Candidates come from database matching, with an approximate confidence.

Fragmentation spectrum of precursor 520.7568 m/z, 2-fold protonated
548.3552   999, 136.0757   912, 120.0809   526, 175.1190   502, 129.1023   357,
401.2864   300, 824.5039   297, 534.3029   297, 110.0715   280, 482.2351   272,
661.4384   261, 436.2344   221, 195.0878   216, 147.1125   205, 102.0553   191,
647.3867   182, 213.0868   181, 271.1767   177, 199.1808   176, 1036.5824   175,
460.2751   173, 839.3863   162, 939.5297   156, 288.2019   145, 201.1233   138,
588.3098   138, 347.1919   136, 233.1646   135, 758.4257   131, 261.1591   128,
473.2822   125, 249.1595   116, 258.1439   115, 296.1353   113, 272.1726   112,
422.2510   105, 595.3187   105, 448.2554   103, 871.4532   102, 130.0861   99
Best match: DDYLYVPR (favoured)
Ions assigned: 136.0757 imm Y; 175.1190 y1+; 272.1726 y2+; 534.3029 y4+; 647.3867 y5+

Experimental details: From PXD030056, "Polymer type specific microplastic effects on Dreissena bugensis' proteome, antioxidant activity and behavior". Taxon: Dreissena rostriformis bugensis. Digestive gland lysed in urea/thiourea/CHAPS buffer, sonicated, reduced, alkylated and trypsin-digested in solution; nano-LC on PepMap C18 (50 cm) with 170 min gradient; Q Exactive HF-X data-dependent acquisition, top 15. Conditions of this sample: material: digestive gland. Proteolysis was carried out with trypsin. The experiment used Q Exactive HF-X as its mass spectrometer.